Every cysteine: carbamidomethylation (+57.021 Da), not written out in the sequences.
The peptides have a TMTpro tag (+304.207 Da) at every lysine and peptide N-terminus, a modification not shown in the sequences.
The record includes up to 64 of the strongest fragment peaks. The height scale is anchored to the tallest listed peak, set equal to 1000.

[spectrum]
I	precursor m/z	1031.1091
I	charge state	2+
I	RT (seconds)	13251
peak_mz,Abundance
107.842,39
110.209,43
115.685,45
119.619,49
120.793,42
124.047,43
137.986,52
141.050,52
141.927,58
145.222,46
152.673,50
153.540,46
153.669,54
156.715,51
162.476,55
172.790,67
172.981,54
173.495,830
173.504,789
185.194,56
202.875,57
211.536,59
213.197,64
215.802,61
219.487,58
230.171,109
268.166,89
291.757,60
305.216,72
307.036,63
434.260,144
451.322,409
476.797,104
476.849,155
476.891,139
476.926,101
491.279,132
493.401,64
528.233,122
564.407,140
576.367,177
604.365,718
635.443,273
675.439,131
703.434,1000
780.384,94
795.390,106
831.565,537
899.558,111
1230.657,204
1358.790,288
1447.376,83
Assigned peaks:
- b4, 703.434
- b3, 604.365
- y5, 831.565
- y1, 451.322
- y10, 1358.790
- y3, 635.443
- b9, 1230.657
- a3, 576.367
- b1, 434.260
- y2, 564.407
- b2, 491.279
- a4, 675.439
- int. PVSED, 528.233
- b6, 899.558
- int. PVA, 268.166
- tag ion, 305.216
Matches: {"EGLVPVSEDPVAIK": "99%"}
Mods: only the fixed ones | Formula: C81[13C]14H159N17[15N]4O28 | Theoretical neutral mass: 2060.2015 Da | Precursor mass error: +1.1 ppm | Explained intensity: 54% | Bond coverage: 9 of 13 | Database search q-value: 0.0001 | Order not shown by the fragments: P5-V6, S7-D9, P10-V11

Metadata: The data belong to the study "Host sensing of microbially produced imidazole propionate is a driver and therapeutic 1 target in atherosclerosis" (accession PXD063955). Sample: Mus musculus. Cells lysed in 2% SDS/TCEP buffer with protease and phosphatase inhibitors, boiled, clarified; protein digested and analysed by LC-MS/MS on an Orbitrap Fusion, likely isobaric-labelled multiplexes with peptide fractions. Protein digestion was performed with trypsin. Mass spectrometer: Orbitrap Fusion. Fragmentation method: HCD.